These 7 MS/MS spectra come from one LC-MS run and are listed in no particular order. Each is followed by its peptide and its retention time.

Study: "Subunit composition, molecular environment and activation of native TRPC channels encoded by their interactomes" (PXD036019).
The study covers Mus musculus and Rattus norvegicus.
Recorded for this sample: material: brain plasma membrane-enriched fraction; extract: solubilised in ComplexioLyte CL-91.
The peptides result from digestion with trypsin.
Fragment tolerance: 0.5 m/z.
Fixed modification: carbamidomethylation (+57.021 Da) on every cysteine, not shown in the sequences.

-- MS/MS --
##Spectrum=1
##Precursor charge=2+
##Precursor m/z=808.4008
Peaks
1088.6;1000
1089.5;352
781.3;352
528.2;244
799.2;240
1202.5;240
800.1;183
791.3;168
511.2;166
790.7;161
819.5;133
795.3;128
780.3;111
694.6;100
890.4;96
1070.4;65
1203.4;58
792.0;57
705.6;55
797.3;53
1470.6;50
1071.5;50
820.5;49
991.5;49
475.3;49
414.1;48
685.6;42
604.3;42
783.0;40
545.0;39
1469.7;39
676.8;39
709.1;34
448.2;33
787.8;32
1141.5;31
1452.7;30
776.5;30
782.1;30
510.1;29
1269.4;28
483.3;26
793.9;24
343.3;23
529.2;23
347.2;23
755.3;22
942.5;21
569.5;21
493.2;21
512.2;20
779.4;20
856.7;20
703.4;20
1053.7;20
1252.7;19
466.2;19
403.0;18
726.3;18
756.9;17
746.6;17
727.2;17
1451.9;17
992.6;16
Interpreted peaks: 343.3 is b3+ | 347.2 is y3+ | 414.1 is b4+ | 475.3 is y4+ | 510.1 is b5-H2O+ | 511.2 is b5-NH3+ | 512.2 is b5-NH3+ iso1 | 528.2 is b5+ | 529.2 is b5+ iso1 | 545.0 is y10++ | 604.3 is y5+ | 694.6 is y13++ | 705.6 is y6+ | 726.3 is b7+ | 779.4 is b8-H2O+ | 780.3 is b8-NH3+ | 797.3 is b8+ | 799.2 is p-H2O++ | 819.5 is y7+ | 820.5 is y7+ iso1 | 890.4 is y8+ | 991.5 is y9+ | 992.6 is y9+ iso1 | 1070.4 is y10-H2O+ | 1088.6 is y10+ | 1089.5 is y10+ iso1 | 1141.5 is b11+ | 1202.5 is y11+ | 1203.4 is y11+ iso1 | 1269.4 is b12+ | 1452.7 is b14-NH3+ | 1469.7 is b14+
Potential peptides:
1. VENANPTANTEQTVK (confidence 99%)
RT: 33.0 min

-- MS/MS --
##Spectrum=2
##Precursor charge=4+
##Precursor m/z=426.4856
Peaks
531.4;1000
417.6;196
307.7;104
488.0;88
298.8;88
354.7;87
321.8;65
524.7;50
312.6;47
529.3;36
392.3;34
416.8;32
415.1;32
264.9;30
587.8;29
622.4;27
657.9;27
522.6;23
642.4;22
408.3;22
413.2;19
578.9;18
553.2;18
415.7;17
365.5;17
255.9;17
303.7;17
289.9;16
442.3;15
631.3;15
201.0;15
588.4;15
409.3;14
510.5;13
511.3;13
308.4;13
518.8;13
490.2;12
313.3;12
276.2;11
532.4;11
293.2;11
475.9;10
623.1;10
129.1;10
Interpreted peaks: 321.8 is b6++ | 354.7 is y9+++ | 392.3 is y10+++ | 488.0 is y8++ | 529.3 is b5+ | 531.4 is y9++ | 587.8 is y10++ | 622.4 is y11-H2O++ | 642.4 is b6+ | 657.9 is b12++
Potential peptides:
1. LKAESLSDKLNDLEK (confidence 99%)
RT: 54.7 min

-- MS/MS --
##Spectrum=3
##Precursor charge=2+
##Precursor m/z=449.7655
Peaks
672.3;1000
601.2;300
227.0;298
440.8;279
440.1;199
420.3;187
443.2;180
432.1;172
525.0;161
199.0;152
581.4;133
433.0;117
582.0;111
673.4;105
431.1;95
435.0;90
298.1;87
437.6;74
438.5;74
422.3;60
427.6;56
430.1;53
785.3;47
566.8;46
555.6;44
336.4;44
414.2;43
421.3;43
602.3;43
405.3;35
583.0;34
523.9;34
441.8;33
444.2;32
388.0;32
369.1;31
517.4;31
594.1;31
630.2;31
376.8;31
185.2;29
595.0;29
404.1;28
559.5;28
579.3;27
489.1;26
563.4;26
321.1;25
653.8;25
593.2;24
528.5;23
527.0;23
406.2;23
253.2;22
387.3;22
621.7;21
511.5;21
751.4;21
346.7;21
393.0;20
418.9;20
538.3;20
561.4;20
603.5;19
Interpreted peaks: 199.0 is a2+ | 227.0 is b2+ | 298.1 is b3+ | 440.8 is p-H2O++ | 601.2 is y5+ | 602.3 is y5+ iso1 | 672.3 is y6+ | 673.4 is y6+ iso1 | 785.3 is y7+
Potential peptides:
1. LLAPEEVK (confidence 95%)
RT: 42.2 min

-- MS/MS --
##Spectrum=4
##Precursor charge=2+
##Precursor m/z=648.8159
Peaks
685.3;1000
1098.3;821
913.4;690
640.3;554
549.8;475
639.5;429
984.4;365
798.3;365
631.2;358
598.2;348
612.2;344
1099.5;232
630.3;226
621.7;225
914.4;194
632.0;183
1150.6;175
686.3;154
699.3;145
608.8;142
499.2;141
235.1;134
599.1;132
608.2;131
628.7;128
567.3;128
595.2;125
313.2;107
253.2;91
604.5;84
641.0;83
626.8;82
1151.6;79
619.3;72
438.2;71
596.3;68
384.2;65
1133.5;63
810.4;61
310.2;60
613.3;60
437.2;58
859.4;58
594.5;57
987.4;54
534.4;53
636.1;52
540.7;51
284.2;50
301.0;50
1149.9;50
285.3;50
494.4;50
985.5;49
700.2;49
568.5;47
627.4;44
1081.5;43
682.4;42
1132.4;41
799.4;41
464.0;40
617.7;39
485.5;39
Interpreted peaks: 310.2 is y2+ | 313.2 is b3+ | 384.2 is b4+ | 438.2 is y3+ | 499.2 is b5+ | 549.8 is y9++ | 595.2 is b6-NH3+ | 598.2 is y4+ | 599.1 is y4+ iso1 | 612.2 is b6+ | 613.3 is b6+ iso1 | 639.5 is p-H2O++ | 682.4 is b7-NH3+ | 685.3 is y5+ | 686.3 is y5+ iso1 | 699.3 is b7+ | 700.2 is b7+ iso1 | 798.3 is y6+ | 799.4 is y6+ iso1 | 859.4 is b8+ | 913.4 is y7+ | 914.4 is y7+ iso1 | 984.4 is y8+ | 985.5 is y8+ iso1 | 987.4 is b9+ | 1081.5 is y9-NH3+ | 1098.3 is y9+ | 1099.5 is y9+ iso1 | 1132.4 is b10-H2O+ | 1133.5 is b10-NH3+ | 1150.6 is b10+ | 1151.6 is b10+ iso1
Potential peptides:
1. VVNADISCQYK (confidence 99%)
RT: 41.2 min

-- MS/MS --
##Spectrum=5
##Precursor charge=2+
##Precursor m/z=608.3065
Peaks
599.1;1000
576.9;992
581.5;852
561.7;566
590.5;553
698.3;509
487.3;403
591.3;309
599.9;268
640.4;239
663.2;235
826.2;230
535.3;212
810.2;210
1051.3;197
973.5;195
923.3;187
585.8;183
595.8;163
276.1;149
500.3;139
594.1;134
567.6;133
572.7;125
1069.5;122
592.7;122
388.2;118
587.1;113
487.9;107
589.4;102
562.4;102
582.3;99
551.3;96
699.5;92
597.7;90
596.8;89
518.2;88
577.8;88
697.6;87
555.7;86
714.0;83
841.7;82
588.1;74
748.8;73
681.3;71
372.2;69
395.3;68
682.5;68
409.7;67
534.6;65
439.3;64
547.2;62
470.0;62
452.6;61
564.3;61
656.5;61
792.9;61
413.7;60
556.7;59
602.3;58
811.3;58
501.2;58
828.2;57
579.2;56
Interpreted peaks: 372.2 is b3-H2O+ | 388.2 is y3+ | 413.7 is y6++ | 487.3 is y7++ | 500.3 is b4-H2O+ | 535.3 is y4+ | 599.1 is p-H2O++ | 663.2 is b5-H2O+ | 698.3 is y5+ | 828.2 is b6+ | 973.5 is y7+ | 1069.5 is b8+
Potential peptides:
1. ELFQYM[Oxidation]LQK (confidence 99%)
RT: 58.5 min

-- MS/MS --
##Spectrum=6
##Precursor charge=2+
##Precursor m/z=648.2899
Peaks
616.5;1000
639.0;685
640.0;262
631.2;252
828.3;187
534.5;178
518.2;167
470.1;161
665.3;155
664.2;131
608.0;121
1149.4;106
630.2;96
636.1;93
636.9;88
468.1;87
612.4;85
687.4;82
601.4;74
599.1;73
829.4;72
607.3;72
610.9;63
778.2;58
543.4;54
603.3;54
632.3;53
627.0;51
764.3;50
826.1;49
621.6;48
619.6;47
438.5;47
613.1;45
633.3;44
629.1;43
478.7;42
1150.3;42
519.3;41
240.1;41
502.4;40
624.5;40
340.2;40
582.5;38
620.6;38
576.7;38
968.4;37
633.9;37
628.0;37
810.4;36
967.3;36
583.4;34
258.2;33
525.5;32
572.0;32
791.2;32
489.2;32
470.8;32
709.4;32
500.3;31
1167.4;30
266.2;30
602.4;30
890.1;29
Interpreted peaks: 340.2 is b3+ | 468.1 is b4+ | 478.7 is y7++ | 500.3 is y4-H2O+ | 518.2 is y4+ | 519.3 is y4+ iso1 | 631.2 is b5+ | 632.3 is b5+ iso1 | 639.0 is p-H2O++ | 665.3 is y5+ | 778.2 is b6+ | 828.3 is y6+ | 829.4 is y6+ iso1 | 1149.4 is b9+ | 1150.3 is b9+ iso1 | 1167.4 is y9-NH3+
Potential peptides:
1. [Gln->pyro-Glu]-QVEQYM[Oxidation]SFHK (confidence 99%)
RT: 46.7 min

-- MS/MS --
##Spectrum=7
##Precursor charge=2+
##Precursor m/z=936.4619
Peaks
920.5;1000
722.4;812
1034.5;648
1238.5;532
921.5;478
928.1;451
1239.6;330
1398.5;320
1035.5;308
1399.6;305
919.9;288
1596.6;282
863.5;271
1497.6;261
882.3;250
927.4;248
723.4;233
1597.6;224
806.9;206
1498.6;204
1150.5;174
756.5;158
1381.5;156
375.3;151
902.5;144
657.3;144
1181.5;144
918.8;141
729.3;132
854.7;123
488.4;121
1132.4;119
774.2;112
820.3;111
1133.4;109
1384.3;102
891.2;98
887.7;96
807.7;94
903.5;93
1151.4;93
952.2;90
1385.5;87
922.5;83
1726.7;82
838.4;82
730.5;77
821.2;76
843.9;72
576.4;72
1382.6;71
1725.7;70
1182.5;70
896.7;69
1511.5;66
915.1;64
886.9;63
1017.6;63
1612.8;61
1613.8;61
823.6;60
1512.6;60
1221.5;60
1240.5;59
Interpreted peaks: 375.3 is y3+ | 488.4 is y4+ | 722.4 is y6+ | 723.4 is y6+ iso1 | 756.5 is y13++ | 806.9 is y14++ | 820.3 is b7-H2O+ | 823.6 is y7+ | 838.4 is b7+ | 863.5 is b15++ | 886.9 is y15++ | 902.5 is y8-H2O+ | 903.5 is y8-H2O+ iso1 | 920.5 is y8+ | 921.5 is y8+ iso1 | 927.4 is p-H2O++ | 1017.6 is y9-NH3+ | 1034.5 is y9+ | 1035.5 is y9+ iso1 | 1132.4 is b10-H2O+ | 1150.5 is b10+ | 1151.4 is b10+ iso1 | 1181.5 is y10+ | 1182.5 is y10+ iso1 | 1221.5 is y11-NH3+ | 1238.5 is y11+ | 1239.6 is y11+ iso1 | 1398.5 is y12+ | 1399.6 is y12+ iso1 | 1497.6 is b13+ | 1498.6 is b13+ iso1 | 1596.6 is b14+ | 1597.6 is b14+ iso1 | 1612.8 is y14+ | 1613.8 is y14+ iso1 | 1725.7 is b15+ | 1726.7 is b15+ iso1
Potential peptides:
1. VCTLCGFNPTPHLVEK (confidence 99%)
RT: 59.7 min